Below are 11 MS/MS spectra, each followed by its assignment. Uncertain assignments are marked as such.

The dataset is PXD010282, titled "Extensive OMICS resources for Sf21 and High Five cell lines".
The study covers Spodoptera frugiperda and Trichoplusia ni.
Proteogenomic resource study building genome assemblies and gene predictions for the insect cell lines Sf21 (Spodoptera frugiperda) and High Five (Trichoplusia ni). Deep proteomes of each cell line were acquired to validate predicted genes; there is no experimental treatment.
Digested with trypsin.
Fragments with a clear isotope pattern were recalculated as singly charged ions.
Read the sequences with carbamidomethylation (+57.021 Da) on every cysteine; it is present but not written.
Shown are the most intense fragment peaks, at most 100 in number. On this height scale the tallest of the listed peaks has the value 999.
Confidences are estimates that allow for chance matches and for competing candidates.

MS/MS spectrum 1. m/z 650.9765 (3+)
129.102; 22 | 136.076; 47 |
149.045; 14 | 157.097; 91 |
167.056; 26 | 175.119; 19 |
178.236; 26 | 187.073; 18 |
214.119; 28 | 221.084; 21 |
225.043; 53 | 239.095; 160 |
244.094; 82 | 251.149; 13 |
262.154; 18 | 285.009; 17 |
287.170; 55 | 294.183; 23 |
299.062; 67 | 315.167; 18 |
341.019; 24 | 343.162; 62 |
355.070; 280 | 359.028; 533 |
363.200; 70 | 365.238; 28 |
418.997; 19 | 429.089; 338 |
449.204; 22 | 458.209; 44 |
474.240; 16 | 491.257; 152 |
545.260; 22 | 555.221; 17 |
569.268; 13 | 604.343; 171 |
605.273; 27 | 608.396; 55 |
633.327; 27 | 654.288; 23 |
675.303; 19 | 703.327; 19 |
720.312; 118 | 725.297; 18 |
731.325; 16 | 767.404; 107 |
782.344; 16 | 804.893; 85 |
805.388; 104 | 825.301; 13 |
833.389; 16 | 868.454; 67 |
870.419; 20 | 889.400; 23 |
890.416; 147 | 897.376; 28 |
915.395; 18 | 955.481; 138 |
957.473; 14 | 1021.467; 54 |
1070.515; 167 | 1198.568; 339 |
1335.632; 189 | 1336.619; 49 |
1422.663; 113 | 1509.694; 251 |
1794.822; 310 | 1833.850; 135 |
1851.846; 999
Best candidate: VGGEVSSHQDSTYLQTSR
Certainty: 99%
Peak annotations: 1851.85 -> y17, 1198.57 -> y10, 1794.82 -> y16, 1509.69 -> y13, 1335.63 -> y11, 604.34 -> y5, 1070.52 -> y9, 491.26 -> y4, 955.48 -> y8, 1833.85 -> y17-18, 1422.66 -> y12, 767.40 -> y6, 805.39 -> y14^2 isotope, 157.10 -> b2, 804.89 -> y14^2, 244.09 -> int. QD, 363.20 -> y3, 868.45 -> y7, 343.16 -> b4, 136.08 -> immonium Y, 214.12 -> b3, 889.40 -> y16-17^2, 129.10 -> a2, 703.33 -> y12-17^2, 175.12 -> y1, 187.07 -> int. GE, 315.17 -> a4, 262.15 -> y2

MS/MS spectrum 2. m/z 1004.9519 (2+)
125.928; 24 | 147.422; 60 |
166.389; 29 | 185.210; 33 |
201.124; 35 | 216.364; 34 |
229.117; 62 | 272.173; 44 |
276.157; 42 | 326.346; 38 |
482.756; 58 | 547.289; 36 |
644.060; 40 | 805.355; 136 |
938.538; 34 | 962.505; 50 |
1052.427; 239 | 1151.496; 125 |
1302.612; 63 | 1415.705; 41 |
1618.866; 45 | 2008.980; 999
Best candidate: DLLNDSSLVSCPESESEK
Certainty: 90%
Peak annotations: 1052.43 -> y9, 805.36 -> y7, 1151.50 -> y10, 229.12 -> b2, 276.16 -> y2, 201.12 -> a2

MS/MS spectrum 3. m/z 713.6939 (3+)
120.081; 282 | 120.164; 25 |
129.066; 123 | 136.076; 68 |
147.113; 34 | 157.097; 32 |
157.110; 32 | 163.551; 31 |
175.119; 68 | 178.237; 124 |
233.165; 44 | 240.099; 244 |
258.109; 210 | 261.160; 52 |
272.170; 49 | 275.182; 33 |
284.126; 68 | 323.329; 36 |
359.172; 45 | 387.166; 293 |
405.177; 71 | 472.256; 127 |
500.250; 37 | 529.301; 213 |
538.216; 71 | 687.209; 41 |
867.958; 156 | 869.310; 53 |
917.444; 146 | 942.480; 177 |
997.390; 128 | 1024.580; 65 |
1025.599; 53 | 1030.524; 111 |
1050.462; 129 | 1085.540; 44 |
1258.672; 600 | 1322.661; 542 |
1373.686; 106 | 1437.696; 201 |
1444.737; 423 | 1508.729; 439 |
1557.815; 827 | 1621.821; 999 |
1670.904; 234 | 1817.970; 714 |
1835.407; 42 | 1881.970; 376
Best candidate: EQFILADGVSQSM[Oxidation]AAFRPR
Certainty: 90%
Peak annotations: 1621.82 -> y15, 1557.82 -> y15-64, 1817.97 -> y17-64, 1258.67 -> y12-64, 1322.66 -> y12, 1508.73 -> y14, 1444.74 -> y14-64, 1881.97 -> y17, 387.17 -> b3-18, 120.08 -> immonium F, 240.10 -> b2-18, 1670.90 -> y16-64, 258.11 -> b2, 1437.70 -> y13, 867.96 -> y16^2, 1373.69 -> y13-64, 405.18 -> b3, 175.12 -> y1, 261.16 -> int. FI, 272.17 -> y2, 233.17 -> int. FI-28, 500.25 -> b4-18, 157.10 -> int. GV, 157.11 -> y1-18

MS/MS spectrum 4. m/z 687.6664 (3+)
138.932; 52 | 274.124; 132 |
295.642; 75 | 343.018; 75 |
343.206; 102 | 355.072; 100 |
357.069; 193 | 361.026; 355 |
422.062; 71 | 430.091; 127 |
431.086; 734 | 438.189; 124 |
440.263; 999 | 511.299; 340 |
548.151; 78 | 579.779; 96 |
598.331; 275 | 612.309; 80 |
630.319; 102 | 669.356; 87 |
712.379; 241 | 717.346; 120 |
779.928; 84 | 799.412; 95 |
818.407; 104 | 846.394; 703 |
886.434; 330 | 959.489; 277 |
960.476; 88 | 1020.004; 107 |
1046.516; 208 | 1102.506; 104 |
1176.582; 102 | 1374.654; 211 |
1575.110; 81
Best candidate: RLGSESSELSESSNSAPPAR
Certainty: 99%
Peak annotations: 440.26 -> y4, 846.39 -> b8, 511.30 -> y5, 886.43 -> y9, 959.49 -> b9, 598.33 -> y6, 712.38 -> y7, 1046.52 -> b10, 717.35 -> b7, 1102.51 -> y11, 343.21 -> y3, 630.32 -> b6, 579.78 -> b11-17^2, 799.41 -> y8, 612.31 -> b6-18

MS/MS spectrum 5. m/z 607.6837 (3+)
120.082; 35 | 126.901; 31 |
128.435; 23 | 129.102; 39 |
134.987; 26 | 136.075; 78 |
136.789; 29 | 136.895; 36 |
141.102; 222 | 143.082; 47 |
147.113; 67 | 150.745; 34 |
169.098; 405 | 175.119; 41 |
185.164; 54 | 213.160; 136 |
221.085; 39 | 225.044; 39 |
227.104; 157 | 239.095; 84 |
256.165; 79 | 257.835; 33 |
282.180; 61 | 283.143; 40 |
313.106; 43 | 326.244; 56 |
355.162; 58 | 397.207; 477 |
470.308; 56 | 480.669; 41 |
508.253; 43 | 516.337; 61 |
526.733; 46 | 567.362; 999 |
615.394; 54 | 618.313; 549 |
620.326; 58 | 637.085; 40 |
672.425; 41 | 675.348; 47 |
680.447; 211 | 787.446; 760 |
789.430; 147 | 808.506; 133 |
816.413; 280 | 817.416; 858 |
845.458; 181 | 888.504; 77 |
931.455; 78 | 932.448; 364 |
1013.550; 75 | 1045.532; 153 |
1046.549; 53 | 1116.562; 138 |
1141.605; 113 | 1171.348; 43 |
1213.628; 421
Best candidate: RFVLVGDPEQLPPVVR
Certainty: 99%
Peak annotations: 567.36 -> y5, 787.45 -> b7, 680.45 -> y6, 808.51 -> y7, 1141.61 -> b10, 1013.55 -> b9, 516.34 -> b4, 355.16 -> int. PEQ, 470.31 -> y4, 615.39 -> b5, 672.43 -> b6, 175.12 -> y1, 120.08 -> immonium F

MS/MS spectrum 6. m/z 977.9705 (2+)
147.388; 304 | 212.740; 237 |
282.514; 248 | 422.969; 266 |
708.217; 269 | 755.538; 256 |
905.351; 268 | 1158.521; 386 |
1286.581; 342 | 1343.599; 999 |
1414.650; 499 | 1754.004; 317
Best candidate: VLGAAEAGGAGGGAGGGAGGGAGEAR
Certainty: 60%
Peak annotations: 1343.60 -> y19, 1414.65 -> y20, 1158.52 -> y16, 1286.58 -> y18

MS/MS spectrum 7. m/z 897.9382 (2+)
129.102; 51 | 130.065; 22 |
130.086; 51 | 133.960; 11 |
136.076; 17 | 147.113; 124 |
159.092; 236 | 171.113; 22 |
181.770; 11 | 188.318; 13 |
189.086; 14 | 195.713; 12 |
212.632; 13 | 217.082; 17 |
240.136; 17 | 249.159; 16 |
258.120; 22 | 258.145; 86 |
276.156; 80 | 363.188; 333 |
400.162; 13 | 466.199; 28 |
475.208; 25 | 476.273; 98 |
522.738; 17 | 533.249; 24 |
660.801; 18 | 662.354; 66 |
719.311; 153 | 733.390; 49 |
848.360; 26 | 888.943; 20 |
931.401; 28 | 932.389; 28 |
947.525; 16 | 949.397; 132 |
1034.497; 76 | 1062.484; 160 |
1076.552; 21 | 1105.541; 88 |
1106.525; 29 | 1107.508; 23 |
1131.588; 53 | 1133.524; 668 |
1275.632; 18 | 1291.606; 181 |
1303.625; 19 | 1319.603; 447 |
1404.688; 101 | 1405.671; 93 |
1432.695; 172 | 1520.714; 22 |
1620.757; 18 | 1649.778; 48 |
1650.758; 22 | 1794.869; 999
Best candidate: FNRDADETIAWISEK
Certainty: 99%
Peak annotations: 1794.87 -> precursor, 1133.52 -> b10, 1319.60 -> b11, 363.19 -> y3, 159.09 -> immonium W, 1291.61 -> a11, 1432.70 -> b12, 1062.48 -> b9, 719.31 -> b6, 949.40 -> b8, 147.11 -> y1, 1404.69 -> a12, 476.27 -> y4, 258.15 -> y2-18, 276.16 -> y2, 1034.50 -> a9, 662.35 -> y5, 130.09 -> y1-17, 129.10 -> y1-18, 733.39 -> y6, 932.39 -> b8-17, 466.20 -> b8-18^2, 931.40 -> b8-18, 848.36 -> b7, 475.21 -> b8^2, 533.25 -> b4, 1076.55 -> y9, 888.94 -> precursor-18^2, 217.08 -> int. SE, 522.74 -> b9-18^2, 947.53 -> y8, 189.09 -> int. SE-28

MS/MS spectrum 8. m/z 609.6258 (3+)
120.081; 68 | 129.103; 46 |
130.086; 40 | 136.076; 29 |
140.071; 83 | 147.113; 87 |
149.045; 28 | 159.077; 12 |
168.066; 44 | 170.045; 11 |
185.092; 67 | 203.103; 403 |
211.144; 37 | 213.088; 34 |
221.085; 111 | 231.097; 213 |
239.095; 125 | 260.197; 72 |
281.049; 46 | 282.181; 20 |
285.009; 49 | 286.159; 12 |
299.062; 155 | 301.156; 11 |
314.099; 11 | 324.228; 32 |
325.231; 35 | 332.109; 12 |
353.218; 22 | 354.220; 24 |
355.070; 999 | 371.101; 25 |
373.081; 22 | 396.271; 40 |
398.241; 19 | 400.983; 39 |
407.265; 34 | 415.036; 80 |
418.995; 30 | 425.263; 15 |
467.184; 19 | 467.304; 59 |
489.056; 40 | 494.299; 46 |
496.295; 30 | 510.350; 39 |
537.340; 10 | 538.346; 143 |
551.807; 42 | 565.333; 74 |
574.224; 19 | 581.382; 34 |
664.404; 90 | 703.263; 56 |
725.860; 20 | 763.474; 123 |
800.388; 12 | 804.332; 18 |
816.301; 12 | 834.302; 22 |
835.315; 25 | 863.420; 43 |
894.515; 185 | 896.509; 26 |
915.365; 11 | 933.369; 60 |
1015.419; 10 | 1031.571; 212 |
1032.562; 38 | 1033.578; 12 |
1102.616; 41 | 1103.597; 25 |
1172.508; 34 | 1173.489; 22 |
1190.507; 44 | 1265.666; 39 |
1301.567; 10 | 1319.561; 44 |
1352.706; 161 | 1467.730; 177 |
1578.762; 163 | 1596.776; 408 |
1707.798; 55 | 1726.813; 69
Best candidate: TEEDSYAHMVVASFLK
Certainty: 99%
Peak annotations: 1596.78 -> y14, 203.10 -> a2, 231.10 -> b2, 1031.57 -> y9, 894.52 -> y8, 1467.73 -> y13, 1578.76 -> y14-18, 1352.71 -> y12, 763.47 -> y7, 664.40 -> y6, 147.11 -> y1, 565.33 -> y5, 260.20 -> y2, 120.08 -> immonium F, 933.37 -> b8, 1707.80 -> y15-18, 494.30 -> y4, 129.10 -> y1-18, 863.42 -> y15^2, 551.81 -> y10^2, 1102.62 -> y10, 130.09 -> y1-17, 1265.67 -> y11, 213.09 -> b2-18, 407.27 -> y3, 136.08 -> immonium Y, 725.86 -> y13-17^2, 467.18 -> b8^2, 332.11 -> int. EDS, 159.08 -> int. AS, 314.10 -> int. EDS-18

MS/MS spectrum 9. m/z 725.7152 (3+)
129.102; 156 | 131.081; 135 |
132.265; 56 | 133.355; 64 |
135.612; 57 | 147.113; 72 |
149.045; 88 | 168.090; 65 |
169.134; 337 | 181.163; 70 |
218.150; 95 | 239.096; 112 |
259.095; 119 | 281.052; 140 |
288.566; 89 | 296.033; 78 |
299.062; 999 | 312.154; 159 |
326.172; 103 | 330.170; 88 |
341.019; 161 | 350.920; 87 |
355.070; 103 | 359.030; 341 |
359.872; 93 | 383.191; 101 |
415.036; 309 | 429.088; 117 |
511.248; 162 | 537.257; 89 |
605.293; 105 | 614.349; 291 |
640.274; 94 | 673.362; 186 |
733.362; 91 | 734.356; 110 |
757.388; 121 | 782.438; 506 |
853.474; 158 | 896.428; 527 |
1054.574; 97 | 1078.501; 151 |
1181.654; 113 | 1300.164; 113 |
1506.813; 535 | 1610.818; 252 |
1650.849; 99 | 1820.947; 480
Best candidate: SAPVDAQPEVKAEAPAPVAEAK
Certainty: 90%
Peak annotations: 1506.81 -> y15, 782.44 -> y8, 1820.95 -> y18, 614.35 -> y6, 511.25 -> int. PVDAQ, 312.15 -> int. PVD, 853.47 -> y9, 129.10 -> y1-18, 131.08 -> a2, 1181.65 -> y12, 326.17 -> int. PEV, 383.19 -> int. APVD, 218.15 -> y2, 330.17 -> y3-17, 147.11 -> y1

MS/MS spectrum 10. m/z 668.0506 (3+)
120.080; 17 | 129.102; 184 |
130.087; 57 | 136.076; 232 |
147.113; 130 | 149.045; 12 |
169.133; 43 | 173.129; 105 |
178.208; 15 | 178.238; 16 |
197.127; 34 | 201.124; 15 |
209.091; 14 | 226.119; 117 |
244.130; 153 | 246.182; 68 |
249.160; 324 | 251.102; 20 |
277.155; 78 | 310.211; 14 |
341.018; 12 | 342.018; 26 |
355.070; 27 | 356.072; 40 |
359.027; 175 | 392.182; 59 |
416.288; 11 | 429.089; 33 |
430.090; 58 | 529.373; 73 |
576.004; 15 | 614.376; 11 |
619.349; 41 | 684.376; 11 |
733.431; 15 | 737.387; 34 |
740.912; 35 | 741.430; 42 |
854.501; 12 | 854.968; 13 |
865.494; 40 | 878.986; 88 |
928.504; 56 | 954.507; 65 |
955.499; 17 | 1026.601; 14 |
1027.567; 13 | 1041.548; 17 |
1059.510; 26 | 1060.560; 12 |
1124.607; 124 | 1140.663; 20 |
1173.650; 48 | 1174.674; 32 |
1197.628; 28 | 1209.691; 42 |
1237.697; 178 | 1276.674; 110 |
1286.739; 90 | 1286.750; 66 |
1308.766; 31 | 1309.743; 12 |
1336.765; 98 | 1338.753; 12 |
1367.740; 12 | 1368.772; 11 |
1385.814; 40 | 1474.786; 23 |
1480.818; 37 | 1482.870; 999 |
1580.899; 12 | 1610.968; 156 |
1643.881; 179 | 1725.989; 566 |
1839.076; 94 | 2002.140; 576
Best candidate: YIDKPVLFERPDIGLVK
Certainty: 99%
Peak annotations: 1482.87 -> y13, 2002.14 -> precursor, 1725.99 -> y15, 249.16 -> a2, 136.08 -> immonium Y, 129.10 -> y1-18, 1643.88 -> b14, 1610.97 -> y14, 244.13 -> int. DK, 147.11 -> y1, 1839.08 -> y16, 878.99 -> b15^2, 277.16 -> b2, 529.37 -> y5, 246.18 -> y2, 1286.75 -> y11, 392.18 -> b3, 130.09 -> y1-17, 169.13 -> int. PV-28, 1385.81 -> y12, 197.13 -> int. PV, 737.39 -> b12^2, 120.08 -> immonium F, 576.00 -> y15^3, 733.43 -> y13-17^2, 310.21 -> int. PVL, 1026.60 -> y9, 854.50 -> y15-18^2, 416.29 -> y4

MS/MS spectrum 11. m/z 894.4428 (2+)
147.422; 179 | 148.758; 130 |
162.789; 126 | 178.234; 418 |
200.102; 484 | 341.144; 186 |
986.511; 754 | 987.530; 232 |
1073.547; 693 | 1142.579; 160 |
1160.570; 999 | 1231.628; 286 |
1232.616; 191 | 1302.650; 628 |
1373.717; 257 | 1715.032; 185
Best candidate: AQQSAAASSPAGDVASLEK
Certainty: 90%
Peak annotations: 1160.57 -> y12, 986.51 -> y10, 1073.55 -> y11, 1302.65 -> y14, 200.10 -> b2, 1231.63 -> y13, 341.14 -> int. PAGD, 1142.58 -> y12-18